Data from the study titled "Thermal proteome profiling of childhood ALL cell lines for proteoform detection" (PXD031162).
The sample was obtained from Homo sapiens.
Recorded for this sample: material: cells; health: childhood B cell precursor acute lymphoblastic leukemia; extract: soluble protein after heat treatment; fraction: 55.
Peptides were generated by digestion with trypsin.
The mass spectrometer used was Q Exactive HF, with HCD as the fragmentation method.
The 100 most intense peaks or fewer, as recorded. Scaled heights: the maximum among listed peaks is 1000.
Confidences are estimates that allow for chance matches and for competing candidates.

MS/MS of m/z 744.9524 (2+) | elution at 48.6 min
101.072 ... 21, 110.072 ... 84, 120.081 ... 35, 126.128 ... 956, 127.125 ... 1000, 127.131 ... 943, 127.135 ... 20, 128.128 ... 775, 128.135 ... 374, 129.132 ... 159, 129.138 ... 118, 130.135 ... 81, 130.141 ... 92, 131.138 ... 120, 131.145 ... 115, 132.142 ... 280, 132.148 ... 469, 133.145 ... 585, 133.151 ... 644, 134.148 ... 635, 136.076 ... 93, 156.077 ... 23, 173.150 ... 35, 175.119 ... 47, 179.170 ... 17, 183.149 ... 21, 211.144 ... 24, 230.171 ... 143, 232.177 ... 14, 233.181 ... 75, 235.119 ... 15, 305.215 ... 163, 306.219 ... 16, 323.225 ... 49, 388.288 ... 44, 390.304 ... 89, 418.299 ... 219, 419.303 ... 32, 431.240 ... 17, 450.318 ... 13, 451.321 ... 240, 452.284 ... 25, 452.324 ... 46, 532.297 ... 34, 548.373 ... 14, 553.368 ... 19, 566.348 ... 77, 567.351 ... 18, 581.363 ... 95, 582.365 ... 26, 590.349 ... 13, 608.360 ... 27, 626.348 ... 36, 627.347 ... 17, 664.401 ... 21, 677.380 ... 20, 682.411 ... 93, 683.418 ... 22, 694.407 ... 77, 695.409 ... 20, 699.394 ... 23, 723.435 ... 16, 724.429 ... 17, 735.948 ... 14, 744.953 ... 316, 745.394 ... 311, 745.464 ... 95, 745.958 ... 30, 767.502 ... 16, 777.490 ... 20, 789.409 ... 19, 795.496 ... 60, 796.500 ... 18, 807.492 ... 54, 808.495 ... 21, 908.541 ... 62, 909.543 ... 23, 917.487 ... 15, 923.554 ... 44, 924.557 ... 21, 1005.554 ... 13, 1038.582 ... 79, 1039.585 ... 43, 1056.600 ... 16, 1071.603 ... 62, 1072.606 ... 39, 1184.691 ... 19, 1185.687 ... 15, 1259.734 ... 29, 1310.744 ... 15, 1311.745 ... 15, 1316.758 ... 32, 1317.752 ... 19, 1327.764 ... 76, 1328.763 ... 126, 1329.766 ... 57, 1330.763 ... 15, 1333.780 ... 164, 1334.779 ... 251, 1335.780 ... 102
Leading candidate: [+304.2071]-LYTLQDK[+304.2071] - confident
Molecular formula: C56[13C]14H115N11[15N]4O19 | Theoretical neutral mass: 1487.8845 Da | Share of listed intensity explained: 81% | Cleavages seen: 6 of 6 | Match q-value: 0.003 | Protein: Fatty acid synthase (FASN, P49327) | Position in protein: 1066-1072 | Neutral mass: 1487.890 Da
Fragment ions: y1 451.321, y2 566.348, y3 694.407, y4 807.492, y5 908.541, y6 1071.603, b1 418.299, b2 581.363, b3 682.411, b4 795.496, b5 923.554, b6 1038.582, y3-NH3 677.380, b3-H2O 664.401, b4-H2O 777.490, a1 390.304, a2 553.368, a4 767.502, parent-H2O 2+ 735.948, parent 2+ 744.953, imm. Q 101.072, imm. Y 136.076, intact tag 305.215, reporter ion 126.128, reporter ion 127.125, reporter ion 127.131, reporter ion 127.135, reporter ion 128.128, reporter ion 128.135, reporter ion 129.132, reporter ion 129.138, reporter ion 130.135, reporter ion 130.141, reporter ion 131.138, reporter ion 131.145, reporter ion 132.142, reporter ion 132.148, reporter ion 133.145, reporter ion 133.151, reporter ion 134.148, intact tag isotope 306.219, b1 isotope 419.303, y1 isotope 452.324, y2 isotope 567.351, b2 isotope 582.365, b3 isotope 683.418, y3 isotope 695.409, b4 isotope 796.500, y4 isotope 808.495, y5 isotope 909.543, b5 isotope 924.557, b6 isotope 1039.585, y6 isotope 1072.606